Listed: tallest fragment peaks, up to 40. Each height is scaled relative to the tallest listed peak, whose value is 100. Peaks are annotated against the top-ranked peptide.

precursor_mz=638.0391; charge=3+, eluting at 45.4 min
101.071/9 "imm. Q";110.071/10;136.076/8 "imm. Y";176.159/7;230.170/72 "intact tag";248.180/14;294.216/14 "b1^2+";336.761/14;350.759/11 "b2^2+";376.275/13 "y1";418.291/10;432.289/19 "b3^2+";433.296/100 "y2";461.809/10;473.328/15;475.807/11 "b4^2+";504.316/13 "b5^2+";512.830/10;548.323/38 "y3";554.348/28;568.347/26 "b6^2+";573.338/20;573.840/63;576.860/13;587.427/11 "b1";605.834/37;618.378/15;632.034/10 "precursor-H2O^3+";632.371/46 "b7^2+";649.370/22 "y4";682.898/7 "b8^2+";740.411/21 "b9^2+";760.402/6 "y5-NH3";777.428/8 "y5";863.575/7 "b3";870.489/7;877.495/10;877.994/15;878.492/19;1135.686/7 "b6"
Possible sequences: {"[TMT6plex]-K[TMT6plex]LYSGQQTDGK[TMT6plex]": 0.99}
PTMs: a TMT 6/10/11-plex tag on the N-terminus, a TMT 6/10/11-plex tag on K1 and a TMT 6/10/11-plex tag on K11 | Precursor error: -4.1 ppm | Backbone bonds with an ion: 10 of 10 | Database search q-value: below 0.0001 | Species: Mus musculus | Measured neutral mass: 1911.095 Da | Order not fixed by the main ion series: none

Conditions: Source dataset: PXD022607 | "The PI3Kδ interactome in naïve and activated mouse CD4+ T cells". The biological source of the sample is Mus musculus. Sample conditions: material: CD4+ T cell blasts; extract: streptavidin affinity purification; mixed: p110δ-AviTag vs control pull-down, unstimulated vs TCR-stimulated. The proteins underwent trypsin digestion. Spectra were acquired by HCD fragmentation; the instrument was Q Exactive Plus.